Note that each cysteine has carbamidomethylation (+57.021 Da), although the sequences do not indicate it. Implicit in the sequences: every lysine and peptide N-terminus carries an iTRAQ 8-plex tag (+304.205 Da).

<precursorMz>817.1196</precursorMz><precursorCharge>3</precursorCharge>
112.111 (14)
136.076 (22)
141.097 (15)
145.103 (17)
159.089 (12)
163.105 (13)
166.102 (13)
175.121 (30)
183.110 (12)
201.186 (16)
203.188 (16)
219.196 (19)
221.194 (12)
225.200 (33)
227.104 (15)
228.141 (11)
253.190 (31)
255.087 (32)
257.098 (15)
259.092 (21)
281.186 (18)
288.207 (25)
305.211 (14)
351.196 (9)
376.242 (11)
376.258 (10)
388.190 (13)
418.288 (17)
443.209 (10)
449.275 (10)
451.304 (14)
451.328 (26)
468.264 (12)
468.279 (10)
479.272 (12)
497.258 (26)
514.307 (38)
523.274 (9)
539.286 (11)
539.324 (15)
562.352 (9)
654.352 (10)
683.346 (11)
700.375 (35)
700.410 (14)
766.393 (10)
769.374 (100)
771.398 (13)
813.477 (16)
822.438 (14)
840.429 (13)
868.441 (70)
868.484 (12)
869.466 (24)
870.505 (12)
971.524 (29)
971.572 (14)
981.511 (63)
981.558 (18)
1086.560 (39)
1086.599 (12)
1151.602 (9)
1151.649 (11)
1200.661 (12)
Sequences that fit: {"YADDVIIGVLDTGIWPELR": "99%"}
Molecular formula: C106[13C]7H177N26[15N]O33; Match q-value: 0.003; Observed mass: 2448.337 Da; Order not fixed by the main ion series: I7-G8, V9-L10, P16-E17
Interpreted peaks:
112.111 (14) (none)
136.076 (22) (immonium Y)
141.097 (15) (none)
145.103 (17) (none)
159.089 (12) (immonium W)
163.105 (13) (none)
166.102 (13) (none)
175.121 (30) (y1)
183.110 (12) (none)
201.186 (16) (none)
203.188 (16) (none)
219.196 (19) (none)
221.194 (12) (none)
225.200 (33) (none)
227.104 (15) (int PE)
228.141 (11) (none)
253.190 (31) (none)
255.087 (32) (none)
257.098 (15) (none)
259.092 (21) (none)
281.186 (18) (none)
288.207 (25) (y2)
305.211 (14) (none)
351.196 (9) (none)
376.242 (11) (none)
376.258 (10) (none)
388.190 (13) (none)
418.288 (17) (none)
443.209 (10) (none)
449.275 (10) (none)
451.304 (14) (none)
451.328 (26) (none)
468.264 (12) (none)
468.279 (10) (b1)
479.272 (12) (none)
497.258 (26) (none)
514.307 (38) (y4)
523.274 (9) (none)
539.286 (11) (none)
539.324 (15) (b2)
562.352 (9) (none)
654.352 (10) (b3)
683.346 (11) (y5-NH3)
700.375 (35) (y5)
700.410 (14) (none)
766.393 (10) (none)
769.374 (100) (b4)
771.398 (13) (none)
813.477 (16) (y6)
822.438 (14) (none)
840.429 (13) (none)
868.441 (70) (b5)
868.484 (12) (none)
869.466 (24) (none)
870.505 (12) (y7)
971.524 (29) (y8)
971.572 (14) (none)
981.511 (63) (b6)
981.558 (18) (none)
1086.560 (39) (y9)
1086.599 (12) (none)
1151.602 (9) (none)
1151.649 (11) (b8)
1200.661 (12) (none)

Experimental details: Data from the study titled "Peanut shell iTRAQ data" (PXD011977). Sample: Arachis hypogaea. Experimental condition: run type: fraction series; material: shell; extract: high-pH reversed-phase peptide fraction; itraq channels: mixed treatment conditions. Proteins were proteolysed with trypsin. Measurements were performed with TripleTOF 5600 as the instrument.